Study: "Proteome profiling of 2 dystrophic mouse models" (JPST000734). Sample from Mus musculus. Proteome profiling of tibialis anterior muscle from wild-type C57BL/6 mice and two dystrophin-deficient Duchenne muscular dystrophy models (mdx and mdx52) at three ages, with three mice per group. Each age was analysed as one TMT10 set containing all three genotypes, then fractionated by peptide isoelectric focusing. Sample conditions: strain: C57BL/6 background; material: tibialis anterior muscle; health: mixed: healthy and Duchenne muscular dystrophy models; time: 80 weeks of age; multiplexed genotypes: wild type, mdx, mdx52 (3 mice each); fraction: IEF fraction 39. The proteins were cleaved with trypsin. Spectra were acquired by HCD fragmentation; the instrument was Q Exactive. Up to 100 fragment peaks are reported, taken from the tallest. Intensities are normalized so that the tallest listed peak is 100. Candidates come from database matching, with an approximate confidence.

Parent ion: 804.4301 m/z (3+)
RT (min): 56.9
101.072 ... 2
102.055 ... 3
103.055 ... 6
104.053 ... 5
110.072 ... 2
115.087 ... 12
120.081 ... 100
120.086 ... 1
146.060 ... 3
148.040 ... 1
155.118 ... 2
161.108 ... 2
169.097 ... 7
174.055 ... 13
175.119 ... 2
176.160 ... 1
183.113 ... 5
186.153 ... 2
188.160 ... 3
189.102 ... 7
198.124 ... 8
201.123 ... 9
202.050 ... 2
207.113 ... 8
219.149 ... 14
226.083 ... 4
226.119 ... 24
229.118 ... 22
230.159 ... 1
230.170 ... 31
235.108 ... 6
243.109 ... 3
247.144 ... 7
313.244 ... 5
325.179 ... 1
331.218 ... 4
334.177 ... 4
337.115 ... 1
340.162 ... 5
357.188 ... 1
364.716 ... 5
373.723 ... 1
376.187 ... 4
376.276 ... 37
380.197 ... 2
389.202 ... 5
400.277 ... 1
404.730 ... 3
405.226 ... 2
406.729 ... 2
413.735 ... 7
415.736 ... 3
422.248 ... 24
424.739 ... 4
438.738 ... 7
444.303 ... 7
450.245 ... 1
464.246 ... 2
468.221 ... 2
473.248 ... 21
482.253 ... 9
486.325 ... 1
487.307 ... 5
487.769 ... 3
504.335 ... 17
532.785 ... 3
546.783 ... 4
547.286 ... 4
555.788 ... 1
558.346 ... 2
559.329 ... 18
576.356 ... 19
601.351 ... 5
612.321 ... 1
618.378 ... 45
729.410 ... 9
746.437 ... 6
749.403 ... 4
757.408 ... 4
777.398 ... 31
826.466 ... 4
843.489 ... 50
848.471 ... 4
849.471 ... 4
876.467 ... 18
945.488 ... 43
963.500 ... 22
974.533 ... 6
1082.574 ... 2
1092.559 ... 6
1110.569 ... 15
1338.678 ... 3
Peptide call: (tmt)-TIDW(diox)VSFVEVMPQNQK(tmt), probability 90%
Mods: a TMT 6/10/11-plex tag on the N-terminus, dioxidation on W4 and a TMT 6/10/11-plex tag on K16
Precursor mass error: +3.2 ppm
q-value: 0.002
Organism: Mus musculus
Peak labels: y1+ = 376.28 | y2+ = 504.34 | y3+ = 618.38 | y4+ = 746.44 | y4++ = 373.72 | y5+ = 843.49 | y5++ = 422.25 | y6+ = 974.53 | y6++ = 487.77 | b1+ = 331.22 | b2+ = 444.30 | b3+ = 559.33 | b4+ = 777.40 | b5+ = 876.47 | b6+ = 963.50 | b7+ = 1110.57 | b9+ = 1338.68 | y2-H2O+ = 486.33 | y2-NH3+ = 487.31 | y3-NH3+ = 601.35 | y4-NH3+ = 729.41 | y5-NH3+ = 826.47 | y5-NH3++ = 413.74 | b6-H2O+ = 945.49 | b7-H2O+ = 1092.56 | a4+ = 749.40 | a5+ = 848.47 | a7+ = 1082.57 | int PQ-CO = 198.12 | int ID-CO = 201.12 | int SF-CO = 207.11 | int FV-CO = 219.15 | int PQ = 226.12 | int ID = 229.12 | int SF = 235.11 | int QN = 243.11 | int FV = 247.14 | int VSF = 334.18 | int PQN = 340.16 | int FVE = 376.19 | int PQNQ = 468.22 | imm. Q = 101.07 | imm. E = 102.06 | imm. M = 104.05 | imm. F = 120.08 | whole tag = 230.17